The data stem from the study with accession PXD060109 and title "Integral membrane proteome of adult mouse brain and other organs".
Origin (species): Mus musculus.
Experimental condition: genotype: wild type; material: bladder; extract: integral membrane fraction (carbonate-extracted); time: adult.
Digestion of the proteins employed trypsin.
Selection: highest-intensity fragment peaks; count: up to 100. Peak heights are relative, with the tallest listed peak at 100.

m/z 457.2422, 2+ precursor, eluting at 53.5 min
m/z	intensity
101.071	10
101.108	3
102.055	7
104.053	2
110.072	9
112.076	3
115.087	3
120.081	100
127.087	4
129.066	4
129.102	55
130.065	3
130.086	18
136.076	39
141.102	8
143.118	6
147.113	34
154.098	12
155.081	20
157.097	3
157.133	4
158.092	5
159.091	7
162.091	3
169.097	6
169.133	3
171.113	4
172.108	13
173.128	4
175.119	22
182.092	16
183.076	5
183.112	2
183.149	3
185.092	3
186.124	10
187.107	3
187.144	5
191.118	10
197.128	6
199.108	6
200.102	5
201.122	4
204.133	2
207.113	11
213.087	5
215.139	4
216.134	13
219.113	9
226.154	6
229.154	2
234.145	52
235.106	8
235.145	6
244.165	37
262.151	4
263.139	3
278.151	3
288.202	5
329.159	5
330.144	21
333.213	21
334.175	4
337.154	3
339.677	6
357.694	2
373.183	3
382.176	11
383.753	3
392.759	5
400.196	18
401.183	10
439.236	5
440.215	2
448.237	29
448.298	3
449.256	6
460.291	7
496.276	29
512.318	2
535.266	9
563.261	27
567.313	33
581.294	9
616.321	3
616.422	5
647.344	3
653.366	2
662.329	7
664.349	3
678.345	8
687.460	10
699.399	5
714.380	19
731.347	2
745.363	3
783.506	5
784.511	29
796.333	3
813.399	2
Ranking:
1. QAFAYVSK [very high, 99%]
Elemental formula: C43H64N10O12
Theoretical neutral mass: 912.4705 Da
Share of listed intensity explained: 63%
Protein: m-AAA protease-interacting protein 1, mitochondrial (Maip1, Q8BHE8)
Precursor neutral mass: 912.470 Da
Order not shown by the fragments: Q1-A2
Peak assignments:
  147.113 y1
  234.145 y2
  333.213 y3
  496.276 y4
  567.313 y5
  714.380 y6
  357.694 y6++
  200.102 b2
  129.102 y1-H2O
  130.086 y1-NH3
  216.134 y2-H2O
  182.092 b2-H2O
  183.076 b2-NH3
  329.159 b3-H2O
  330.144 b3-NH3
  400.196 b4-H2O
  401.183 b4-NH3
  563.261 b5-H2O
  662.329 b6-H2O
  101.071 a1
  172.108 a2
  448.237 precursor-H2O++
  169.097 internal-VS-H2O
  187.107 internal-VS
  191.118 internal-AF-CO
  207.113 internal-AY-CO
  219.113 internal-AF
  235.106 internal-AY
  235.145 internal-YV-CO
  263.139 internal-YV
  334.175 internal-AYV
  382.176 internal-FAY
  101.108 imm. K
  120.081 imm. F
  136.076 imm. Y